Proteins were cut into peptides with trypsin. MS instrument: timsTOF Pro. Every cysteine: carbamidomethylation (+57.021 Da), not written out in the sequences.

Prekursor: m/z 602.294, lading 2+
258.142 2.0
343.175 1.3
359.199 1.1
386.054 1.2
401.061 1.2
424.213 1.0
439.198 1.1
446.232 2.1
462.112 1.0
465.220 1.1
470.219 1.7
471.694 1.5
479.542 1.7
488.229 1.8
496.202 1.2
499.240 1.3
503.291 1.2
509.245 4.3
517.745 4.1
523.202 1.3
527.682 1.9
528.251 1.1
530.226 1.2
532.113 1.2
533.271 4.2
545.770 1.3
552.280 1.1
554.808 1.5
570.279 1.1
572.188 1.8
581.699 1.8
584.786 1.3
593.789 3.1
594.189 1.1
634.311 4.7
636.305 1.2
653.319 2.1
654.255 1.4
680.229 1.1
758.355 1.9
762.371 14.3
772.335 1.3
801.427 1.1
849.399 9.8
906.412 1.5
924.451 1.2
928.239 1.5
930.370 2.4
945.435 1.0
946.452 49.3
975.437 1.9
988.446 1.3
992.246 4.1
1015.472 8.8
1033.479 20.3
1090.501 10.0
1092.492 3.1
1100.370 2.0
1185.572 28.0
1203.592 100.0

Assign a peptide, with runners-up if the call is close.
IGSPSGATSSPSR
Chance of being right: 99%

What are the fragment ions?
b3 (258.142), y3 (359.199), b5-H2O (424.213), y4 (446.232), y10-NH3²⁺ (465.220), b6 (499.240), y5 (533.271), b7-H2O (552.280), b7 (570.279), parent-NH3²⁺ (593.789), y6 (634.311), b8-H2O (653.319), b9 (758.355), y8 (762.371), y9 (849.399), b11-H2O (924.451), y10 (946.452), y11-H2O (1015.472), y11 (1033.479), y12 (1090.501), parent (1203.592)